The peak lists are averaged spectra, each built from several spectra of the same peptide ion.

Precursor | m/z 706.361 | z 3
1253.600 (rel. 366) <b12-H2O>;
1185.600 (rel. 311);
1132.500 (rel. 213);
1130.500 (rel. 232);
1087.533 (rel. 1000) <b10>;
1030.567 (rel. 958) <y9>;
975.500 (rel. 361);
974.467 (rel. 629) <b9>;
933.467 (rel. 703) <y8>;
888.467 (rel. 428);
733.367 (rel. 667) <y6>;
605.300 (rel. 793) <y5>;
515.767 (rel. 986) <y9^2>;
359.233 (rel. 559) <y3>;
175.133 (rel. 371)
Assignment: STSPTHYSLLPSLQMDALR
Conf.: probable
Close rivals: none close
PTMs: none
Elemental formula: C92H149N25O30S
Intensity explained: 78%
Bond coverage: 6 of 18
Residues whose order the peaks leave open: S1-L9, S12-L13, M15-D16, A17-R19

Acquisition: Sample source (organism): Rattus norvegicus. Acquired with CID fragmentation.